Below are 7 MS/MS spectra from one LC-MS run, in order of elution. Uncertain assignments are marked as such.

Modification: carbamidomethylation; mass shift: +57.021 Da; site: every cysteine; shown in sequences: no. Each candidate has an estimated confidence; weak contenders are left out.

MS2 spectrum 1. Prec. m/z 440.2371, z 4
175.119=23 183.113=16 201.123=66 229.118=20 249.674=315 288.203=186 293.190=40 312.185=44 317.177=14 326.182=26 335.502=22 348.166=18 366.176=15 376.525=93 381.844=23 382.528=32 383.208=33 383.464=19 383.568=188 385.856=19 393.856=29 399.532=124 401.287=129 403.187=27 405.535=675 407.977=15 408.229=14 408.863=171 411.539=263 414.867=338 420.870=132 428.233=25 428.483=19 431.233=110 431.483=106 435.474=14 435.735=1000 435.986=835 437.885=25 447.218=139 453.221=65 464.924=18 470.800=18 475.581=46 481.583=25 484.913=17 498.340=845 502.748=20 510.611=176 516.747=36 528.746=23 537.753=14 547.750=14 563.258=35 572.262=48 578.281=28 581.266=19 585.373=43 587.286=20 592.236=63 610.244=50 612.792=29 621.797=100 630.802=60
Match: EVHEDAHKQVSPILR (prob. 0.99)
Bonds covered: 11 of 14 | Precursor neutral mass: 1756.919 Da
Peak assignments: 175.119 -> y1, 201.123 -> a2, 229.118 -> b2, 249.674 -> y4^2+, 288.203 -> y2, 293.190 -> y5^2+, 348.166 -> b3-H2O, 366.176 -> b3, 383.208 -> y13^4+, 383.568 -> y10^3+, 401.287 -> y3, 407.977 -> y14^4+, 408.229 -> y14^4+ 13C, 420.870 -> b11^3+, 435.735 -> precursor-H2O^4+, 435.986 -> precursor-NH3^4+, 453.221 -> b12^3+, 464.924 -> y12^3+, 470.800 -> y8^2+, 498.340 -> y4, 510.611 -> y13^3+, 528.746 -> b9-H2O^2+, 537.753 -> b9^2+, 578.281 -> b10-H2O^2+, 585.373 -> y5, 587.286 -> b10^2+, 592.236 -> b5-H2O, 610.244 -> b5, 621.797 -> b11-H2O^2+, 630.802 -> b11^2+

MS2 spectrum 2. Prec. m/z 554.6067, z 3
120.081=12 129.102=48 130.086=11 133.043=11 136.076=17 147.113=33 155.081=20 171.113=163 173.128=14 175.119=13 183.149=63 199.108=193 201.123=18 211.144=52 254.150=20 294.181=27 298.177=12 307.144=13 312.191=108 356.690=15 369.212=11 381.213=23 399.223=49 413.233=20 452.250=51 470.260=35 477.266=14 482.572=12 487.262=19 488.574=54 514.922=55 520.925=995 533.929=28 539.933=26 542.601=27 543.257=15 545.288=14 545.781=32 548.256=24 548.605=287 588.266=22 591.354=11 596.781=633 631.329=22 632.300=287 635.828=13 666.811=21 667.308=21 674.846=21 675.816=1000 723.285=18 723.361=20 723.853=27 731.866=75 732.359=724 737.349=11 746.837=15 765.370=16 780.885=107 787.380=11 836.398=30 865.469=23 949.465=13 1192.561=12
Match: TPLSAPCVATRNSCK (prob. 0.99)
Bonds covered: 10 of 14 | Precursor neutral mass: 1660.798 Da
Peak assignments: 129.102 -> y1-H2O, 130.086 -> y1-NH3, 133.043 -> imm C(cam), 147.113 -> y1, 171.113 -> a2, 173.128 -> internal-LS-CO, 183.149 -> internal-PL-CO, 199.108 -> b2, 201.123 -> internal-LS, 211.144 -> internal-PL, 294.181 -> b3-H2O, 298.177 -> internal-PLS, 307.144 -> y2, 312.191 -> b3, 369.212 -> internal-PLSA, 381.213 -> b4-H2O, 399.223 -> b4, 452.250 -> b5-H2O, 470.260 -> b5, 488.574 -> y13^3+, 520.925 -> y14^3+, 548.256 -> y9^2+, 548.605 -> precursor-H2O^3+, 588.266 -> y10-NH3^2+, 596.781 -> y10^2+, 632.300 -> y11^2+, 666.811 -> y12-H2O^2+, 667.308 -> y12-NH3^2+, 675.816 -> y12^2+, 732.359 -> y13^2+, 765.370 -> y6, 780.885 -> y14^2+, 836.398 -> y7, 1192.561 -> y10

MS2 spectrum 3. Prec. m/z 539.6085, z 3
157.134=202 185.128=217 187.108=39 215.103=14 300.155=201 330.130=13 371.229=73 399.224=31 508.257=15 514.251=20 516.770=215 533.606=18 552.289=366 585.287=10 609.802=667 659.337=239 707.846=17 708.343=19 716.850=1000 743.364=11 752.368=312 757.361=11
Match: LADVDAPQQGRSGFR (prob. 0.90)
Bonds covered: 6 of 14 | Precursor neutral mass: 1615.804 Da
Peak assignments: 157.134 -> a2, 185.128 -> b2, 187.108 -> internal-DV-CO, 215.103 -> internal-DV, 300.155 -> b3, 330.130 -> internal-DVD, 371.229 -> a4, 399.224 -> b4, 508.257 -> y9-NH3^2+, 514.251 -> b5, 516.770 -> y9^2+, 533.606 -> precursor-H2O^3+, 552.289 -> y10^2+, 585.287 -> b6, 609.802 -> y11^2+, 659.337 -> y12^2+, 707.846 -> y13-H2O^2+, 708.343 -> y13-NH3^2+, 716.850 -> y13^2+, 743.364 -> y14-H2O^2+, 752.368 -> y14^2+

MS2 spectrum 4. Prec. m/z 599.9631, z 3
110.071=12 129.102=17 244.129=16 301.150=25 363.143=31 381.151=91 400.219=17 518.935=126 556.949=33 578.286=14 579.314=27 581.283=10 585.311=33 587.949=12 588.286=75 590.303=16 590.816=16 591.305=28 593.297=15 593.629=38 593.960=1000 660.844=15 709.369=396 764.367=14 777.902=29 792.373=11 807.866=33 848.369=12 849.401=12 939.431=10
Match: ENHPYPNIRNFPSGR (prob. 0.90)
Bonds covered: 5 of 14 | Precursor neutral mass: 1796.867 Da
Peak assignments: 110.071 -> imm H, 363.143 -> b3-H2O, 381.151 -> b3, 518.935 -> y13^3+, 556.949 -> y14^3+, 579.314 -> y10^2+, 593.960 -> precursor-H2O^3+, 660.844 -> y11^2+, 709.369 -> y12^2+, 777.902 -> y13^2+

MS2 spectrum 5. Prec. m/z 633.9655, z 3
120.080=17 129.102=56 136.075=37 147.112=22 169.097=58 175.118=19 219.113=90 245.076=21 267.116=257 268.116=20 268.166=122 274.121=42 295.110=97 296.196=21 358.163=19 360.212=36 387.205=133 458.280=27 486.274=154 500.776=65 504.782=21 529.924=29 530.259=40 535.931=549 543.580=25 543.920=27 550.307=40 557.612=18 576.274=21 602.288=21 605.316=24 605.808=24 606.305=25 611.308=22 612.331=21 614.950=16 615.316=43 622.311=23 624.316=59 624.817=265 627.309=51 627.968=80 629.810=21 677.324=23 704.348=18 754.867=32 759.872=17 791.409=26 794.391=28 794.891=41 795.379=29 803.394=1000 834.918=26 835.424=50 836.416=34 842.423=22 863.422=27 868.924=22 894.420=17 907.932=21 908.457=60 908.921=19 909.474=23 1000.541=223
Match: YMPTLRNGLEENFCR (prob. 0.90)
Bonds covered: 6 of 14 | Precursor neutral mass: 1898.875 Da
Peak assignments: 120.080 -> imm F, 136.075 -> imm Y, 175.118 -> y1, 267.116 -> a2, 295.110 -> b2, 535.931 -> y13^3+, 606.305 -> b5, 627.968 -> precursor-H2O^3+, 704.348 -> y11^2+, 754.867 -> y12^2+, 794.391 -> y13-H2O^2+, 794.891 -> y13-NH3^2+, 803.394 -> y13^2+, 868.924 -> y14^2+

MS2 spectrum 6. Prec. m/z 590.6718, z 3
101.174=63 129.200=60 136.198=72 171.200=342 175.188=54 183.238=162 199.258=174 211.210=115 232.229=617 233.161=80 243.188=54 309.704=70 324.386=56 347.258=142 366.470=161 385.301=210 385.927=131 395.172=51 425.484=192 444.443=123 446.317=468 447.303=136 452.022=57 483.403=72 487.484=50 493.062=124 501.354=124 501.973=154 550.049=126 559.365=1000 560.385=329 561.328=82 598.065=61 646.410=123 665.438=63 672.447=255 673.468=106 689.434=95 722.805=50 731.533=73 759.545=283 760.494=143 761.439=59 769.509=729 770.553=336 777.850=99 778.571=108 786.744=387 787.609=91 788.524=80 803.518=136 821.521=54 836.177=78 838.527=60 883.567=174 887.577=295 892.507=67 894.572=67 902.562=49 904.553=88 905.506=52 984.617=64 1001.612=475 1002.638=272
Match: VVQRYIQNPLLVDGR (prob. 0.60) / another sequence or form (prob. 0.40)
Precursor neutral mass: 1768.994 Da
Peak assignments: 761.439 -> b13-NH3^2+

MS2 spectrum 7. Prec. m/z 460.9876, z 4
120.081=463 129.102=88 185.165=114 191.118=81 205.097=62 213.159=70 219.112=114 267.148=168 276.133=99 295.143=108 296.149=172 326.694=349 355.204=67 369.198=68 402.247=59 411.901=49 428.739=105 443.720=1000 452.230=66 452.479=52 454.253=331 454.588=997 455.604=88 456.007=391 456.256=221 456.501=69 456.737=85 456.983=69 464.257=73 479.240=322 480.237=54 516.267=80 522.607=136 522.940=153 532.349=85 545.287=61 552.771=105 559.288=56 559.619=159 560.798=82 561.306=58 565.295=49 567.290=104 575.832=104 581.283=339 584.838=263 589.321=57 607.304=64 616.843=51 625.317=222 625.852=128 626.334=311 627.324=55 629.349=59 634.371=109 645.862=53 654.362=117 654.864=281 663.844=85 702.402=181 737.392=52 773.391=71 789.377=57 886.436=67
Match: FQKYIGFAPCIFHGR (prob. 0.99)
Bonds covered: 11 of 14 | Precursor neutral mass: 1839.921 Da
Peak assignments: 120.081 -> imm F, 276.133 -> b2, 296.149 -> y7^3+, 369.198 -> y3, 443.720 -> y7^2+, 479.240 -> y8^2+, 516.267 -> y4, 522.607 -> y13^3+, 522.940 -> y13^3+ 13C, 552.771 -> y9^2+, 565.295 -> y14^3+, 567.290 -> b4, 581.283 -> y10^2+, 629.349 -> y5, 737.392 -> b6, 789.377 -> y6, 886.436 -> y7

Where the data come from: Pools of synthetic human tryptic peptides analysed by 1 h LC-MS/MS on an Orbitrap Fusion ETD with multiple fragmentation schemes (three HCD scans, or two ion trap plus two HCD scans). Recorded for this sample: run type: standard. The fragments were produced by HCD. Material: synthetic peptides.